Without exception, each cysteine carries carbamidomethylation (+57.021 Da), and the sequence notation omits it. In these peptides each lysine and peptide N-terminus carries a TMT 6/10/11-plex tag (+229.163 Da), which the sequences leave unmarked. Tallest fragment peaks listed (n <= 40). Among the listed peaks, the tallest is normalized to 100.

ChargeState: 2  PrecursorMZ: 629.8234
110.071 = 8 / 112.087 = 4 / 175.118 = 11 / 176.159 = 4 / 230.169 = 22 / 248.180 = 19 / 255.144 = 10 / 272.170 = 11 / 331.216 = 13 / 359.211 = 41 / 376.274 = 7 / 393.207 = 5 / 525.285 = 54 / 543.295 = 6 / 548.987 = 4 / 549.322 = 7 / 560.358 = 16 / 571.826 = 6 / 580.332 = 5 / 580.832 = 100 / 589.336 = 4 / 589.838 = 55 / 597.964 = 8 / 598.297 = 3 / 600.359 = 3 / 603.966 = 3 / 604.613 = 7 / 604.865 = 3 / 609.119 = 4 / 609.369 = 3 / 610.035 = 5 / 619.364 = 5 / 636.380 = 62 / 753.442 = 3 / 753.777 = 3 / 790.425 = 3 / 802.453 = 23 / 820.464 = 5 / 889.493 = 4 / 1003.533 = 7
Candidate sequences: {"EPS[Phospho]PPAVPR": 0.99}
PTMs: phosphorylation on S3 | Chemical formula: C50[13C]4H89N13[15N]O18P | Calculated monoisotopic mass: 1257.6321 Da | Mass error: +0.1 ppm | Explained intensity: 64% | From protein: SH3 and multiple ankyrin repeat domains protein 3 isoform X1 (shank3b, A0AC58J9H9) | Location: 481-489 | Precursor neutral mass: 1257.632 Da
Labelled peaks: 580.832 = prec-H3PO4 2+, 636.380 = y6, 525.285 = b3-H3PO4, 359.211 = b1, 802.453 = y8-H3PO4, 230.169 = cleaved tag, 331.216 = a1, 272.170 = y2, 175.118 = y1, 255.144 = y2-NH3, 619.364 = y6-NH3, 112.087 = Imm-R-NH3, 889.493 = b7-H3PO4, 790.425 = b6-H3PO4

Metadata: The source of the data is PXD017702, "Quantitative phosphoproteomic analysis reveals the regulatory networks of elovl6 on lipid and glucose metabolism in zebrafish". Organism: Danio rerio. Sample details: material: liver; extract: IMAC phosphopeptide enrichment; tmt mix: wild type and elovl6 knockout livers. The sample was digested using trypsin. Note that the data were acquired on Q Exactive Plus with HCD fragmentation.